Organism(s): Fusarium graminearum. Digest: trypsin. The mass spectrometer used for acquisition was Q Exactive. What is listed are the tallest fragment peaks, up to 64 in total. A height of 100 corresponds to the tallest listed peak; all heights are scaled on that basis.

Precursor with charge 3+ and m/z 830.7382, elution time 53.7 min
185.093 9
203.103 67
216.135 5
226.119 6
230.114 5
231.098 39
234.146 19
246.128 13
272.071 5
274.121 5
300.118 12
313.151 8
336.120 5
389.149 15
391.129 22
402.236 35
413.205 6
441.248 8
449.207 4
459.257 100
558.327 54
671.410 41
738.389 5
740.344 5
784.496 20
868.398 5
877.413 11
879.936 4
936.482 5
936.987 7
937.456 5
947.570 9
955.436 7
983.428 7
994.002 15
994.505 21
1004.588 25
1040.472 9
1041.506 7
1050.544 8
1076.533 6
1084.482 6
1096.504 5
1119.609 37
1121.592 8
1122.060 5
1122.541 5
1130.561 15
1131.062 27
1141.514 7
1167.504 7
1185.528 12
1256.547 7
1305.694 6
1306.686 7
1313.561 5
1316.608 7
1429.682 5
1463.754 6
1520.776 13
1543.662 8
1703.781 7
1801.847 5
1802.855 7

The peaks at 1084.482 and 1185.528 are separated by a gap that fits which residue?
Delta = 101.046; match: threonine (T) (residue mass 101.048).

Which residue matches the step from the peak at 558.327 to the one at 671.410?
Measured gap 113.083 versus residue mass 113.084: a match to leucine or isoleucine (L/I).

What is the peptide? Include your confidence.
TEC[+57.0215]LDLTHGGTWN[+0.9840]GYLLVGPASK
Estimated confidence: high

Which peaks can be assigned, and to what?
y5 459.257
a2 203.103
y6 558.327
y7 671.410
b2 231.098
y11 1119.609
y4 402.236
y21 2+ isotope 1131.062
y10 1004.588
b3 391.129
y19 2+ isotope 994.505
y8 784.496
y2 234.146
y19 2+ 994.002
y21 2+ 1130.561
int(C[+57.0215]LD) 389.149
int(C[+57.0215]L-CO) 246.128
y15 1520.776
b11 1185.528
b14 1543.662
int(GPAS) 313.151
y5-H2O 441.248
y20 2+ 1050.544
b11-H2O 1167.504
y18 2+ isotope 936.987
y14 1463.754
b10 1084.482
y12 1305.694
int(GPA) 226.119
y2-H2O 216.135
int(N[+0.9840]GY) 336.120
y18 2+ 936.482
int(C[+57.0215]L) 274.121
int(N[+0.9840]GYL) 449.207

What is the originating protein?
Secreted protein CSS2 C-terminal domain-containing protein (FUG_LOCUS230284, A0A4E9E7W7, Gibberella zeae), residues 154 to 176; it is shared, with other genes numbering 1.